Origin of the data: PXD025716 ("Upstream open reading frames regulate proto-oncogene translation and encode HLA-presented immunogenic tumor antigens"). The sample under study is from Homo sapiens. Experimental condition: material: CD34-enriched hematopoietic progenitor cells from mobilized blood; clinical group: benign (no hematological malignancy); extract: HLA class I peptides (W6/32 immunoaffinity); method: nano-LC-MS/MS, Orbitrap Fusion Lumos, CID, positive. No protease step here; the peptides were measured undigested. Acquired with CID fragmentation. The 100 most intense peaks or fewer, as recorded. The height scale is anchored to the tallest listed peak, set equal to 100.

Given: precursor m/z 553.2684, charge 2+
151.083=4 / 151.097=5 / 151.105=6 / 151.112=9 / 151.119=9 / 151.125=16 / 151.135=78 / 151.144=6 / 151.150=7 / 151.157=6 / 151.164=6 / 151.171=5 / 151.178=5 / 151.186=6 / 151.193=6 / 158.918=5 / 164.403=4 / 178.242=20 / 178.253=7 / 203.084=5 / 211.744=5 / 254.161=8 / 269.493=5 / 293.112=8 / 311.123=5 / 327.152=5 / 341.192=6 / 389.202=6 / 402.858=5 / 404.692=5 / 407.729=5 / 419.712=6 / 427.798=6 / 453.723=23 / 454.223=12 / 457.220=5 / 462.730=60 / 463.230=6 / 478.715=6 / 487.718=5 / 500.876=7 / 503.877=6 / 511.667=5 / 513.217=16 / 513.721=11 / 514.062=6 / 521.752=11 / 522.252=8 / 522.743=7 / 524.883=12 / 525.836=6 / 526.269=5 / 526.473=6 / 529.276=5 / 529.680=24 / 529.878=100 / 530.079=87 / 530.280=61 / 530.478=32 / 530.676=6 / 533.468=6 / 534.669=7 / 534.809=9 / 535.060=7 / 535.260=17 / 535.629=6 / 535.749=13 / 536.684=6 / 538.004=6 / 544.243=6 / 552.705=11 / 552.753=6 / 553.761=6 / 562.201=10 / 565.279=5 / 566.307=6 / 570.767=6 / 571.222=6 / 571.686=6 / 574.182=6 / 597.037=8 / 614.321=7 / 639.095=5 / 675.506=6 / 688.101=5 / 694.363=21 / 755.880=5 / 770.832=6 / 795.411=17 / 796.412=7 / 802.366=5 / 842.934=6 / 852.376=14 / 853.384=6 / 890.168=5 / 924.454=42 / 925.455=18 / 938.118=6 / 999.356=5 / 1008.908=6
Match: RPSPQQTEY, very high, 99%
PTMs: none
Formula: C47H72N14O17
Error: +2.0 ppm
Matched intensity: 22%
Bonds covered: 6 of 8
Residues whose order the peaks leave open: R1-P2, P4-Q5
Fragment annotation:
311.123: y2
852.376: y7
254.161: b2
341.192: b3
566.307: b5
694.363: b6
795.411: b7
924.454: b8
462.730: b8++
293.112: y2-H2O
389.202: b7-H2O++
453.723: b8-H2O++
454.223: b8-H2O++ 13C
463.230: b8++ 13C
796.412: b7 13C
853.384: y7 13C
925.455: b8 13C